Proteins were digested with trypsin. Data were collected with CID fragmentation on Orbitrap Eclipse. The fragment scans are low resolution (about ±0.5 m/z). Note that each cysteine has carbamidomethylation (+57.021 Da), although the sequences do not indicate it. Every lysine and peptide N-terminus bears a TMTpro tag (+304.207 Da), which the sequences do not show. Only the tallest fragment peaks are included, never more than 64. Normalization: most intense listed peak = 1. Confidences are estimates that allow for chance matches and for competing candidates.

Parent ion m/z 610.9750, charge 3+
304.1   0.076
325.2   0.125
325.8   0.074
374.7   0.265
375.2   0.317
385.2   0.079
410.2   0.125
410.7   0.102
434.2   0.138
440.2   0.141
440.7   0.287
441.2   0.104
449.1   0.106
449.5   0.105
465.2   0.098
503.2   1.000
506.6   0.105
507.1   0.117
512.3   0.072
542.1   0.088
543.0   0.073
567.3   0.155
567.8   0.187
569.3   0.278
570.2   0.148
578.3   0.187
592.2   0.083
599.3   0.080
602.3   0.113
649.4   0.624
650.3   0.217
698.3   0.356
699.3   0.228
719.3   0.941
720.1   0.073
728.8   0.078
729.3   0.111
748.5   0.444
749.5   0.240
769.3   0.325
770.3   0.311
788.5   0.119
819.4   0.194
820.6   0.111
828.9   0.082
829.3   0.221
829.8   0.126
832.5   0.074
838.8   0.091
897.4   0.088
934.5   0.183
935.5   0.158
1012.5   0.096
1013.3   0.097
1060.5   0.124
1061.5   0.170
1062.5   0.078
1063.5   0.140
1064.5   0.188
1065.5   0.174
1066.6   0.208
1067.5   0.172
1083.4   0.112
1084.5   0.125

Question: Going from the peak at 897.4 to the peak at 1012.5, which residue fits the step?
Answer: Between the peaks lies a gap of 115.1, matching aspartate (D), for which the residue mass is 115.0.

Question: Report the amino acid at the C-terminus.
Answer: Arginine, symbol R.

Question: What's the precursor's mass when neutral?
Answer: (m/z − 1.00728) × 3 = 1829.903 Da.

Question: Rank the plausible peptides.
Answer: CLAVADQAEGHAER
Conf.: 0.99

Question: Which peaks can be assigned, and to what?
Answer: 304.1 [y2], 375.2 [y3], 385.2 [y7²⁺], 449.1 [y8²⁺], 465.2 [b1], 506.6 [y9²⁺], 512.3 [y4], 567.8 [b8²⁺], 569.3 [y5], 578.3 [b2], 592.2 [y11²⁺], 649.4 [b3], 650.3 [b3+i], 698.3 [y6], 729.3 [b11²⁺], 748.5 [b4], 749.5 [b4+i], 769.3 [y7], 819.4 [b5], 820.6 [b5+i], 828.9 [b13²⁺], 897.4 [y8], 934.5 [b6], 1012.5 [y9], 1083.4 [y10]

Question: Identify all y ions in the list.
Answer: y2, y3, y4, y5, y6, y7, y8, y9, y10 and y11.

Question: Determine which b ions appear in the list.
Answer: b1, b2, b3, b4, b5, b6, b8, b11 and b13.